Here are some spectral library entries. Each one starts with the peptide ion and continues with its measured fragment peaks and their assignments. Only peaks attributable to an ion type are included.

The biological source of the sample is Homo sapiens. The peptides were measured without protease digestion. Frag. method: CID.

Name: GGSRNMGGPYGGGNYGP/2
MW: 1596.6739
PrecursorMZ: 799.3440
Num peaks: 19
472.2274 14 b5
603.2656 58 b6
621.2579 41 y7
660.2822 50 b7
704.2853 29 b15-H2O++
704.7897 100 b15-NH3++
713.3005 91 b15++
717.3027 40 b8
732.8019 31 b16-H2O++
733.3044 95 b16-NH3++
741.8140 87 b16++
790.8278 42 p-NH3++
881.3717 31 y9
938.3888 28 y10
977.4273 95 b10
995.4102 24 y11
1034.4321 28 b11
1091.4619 26 b12
1262.5476 31 b14
Confidence: confident

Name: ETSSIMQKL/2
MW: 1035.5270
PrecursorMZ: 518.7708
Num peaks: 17
260.1062 20 int(MQ)
260.1970 100 y2
371.2307 11 y3-NH3
388.2020 20 int(MQK)
388.2559 37 y3
403.7245 11 y7++
444.2195 29 b8-H2O++
453.2237 7 b8++
500.2355 68 b5-H2O
502.2724 12 y4-NH3
509.7663 81 p-H2O++
631.2753 46 b6-H2O
632.3782 12 y5
759.3388 43 b7-H2O
777.3461 11 b7
806.4481 16 y7
887.4307 22 b8-H2O
Confidence: confident

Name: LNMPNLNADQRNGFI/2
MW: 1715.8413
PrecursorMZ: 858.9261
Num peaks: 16
606.3376 8 y5
671.3316 18 y12-NH3++
679.8445 100 y12++
719.8380 13 b13++
734.3933 26 y6
736.8473 13 y13-NH3++
737.3483 13 y13-NH3++ iso1
745.3629 61 y13++
784.8644 45 b14-NH3++
793.3799 45 b14++
849.4284 18 y7
850.4055 53 p-NH3++
920.4625 25 y8
983.4608 18 b9
1034.5031 26 y9
1358.6914 40 y12
Confidence: confident

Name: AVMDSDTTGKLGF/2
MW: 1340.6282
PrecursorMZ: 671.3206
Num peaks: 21
223.1050 21 y2
336.1922 27 y3
417.1820 15 b4
464.2878 19 y4
521.3115 54 y5
560.2719 21 b11++
579.7757 23 b12-H2O++
586.2679 100 y11++
588.7789 20 b12++
622.3581 31 y6
720.2866 19 b7
723.4019 23 y7
803.3193 17 b8-H2O
821.3367 24 b8
838.4245 26 y8
925.4606 33 y9
1006.4539 63 b10
1040.4913 32 y10
1119.5371 93 b11
1171.5227 37 y11
1176.5568 26 b12
Confidence: confident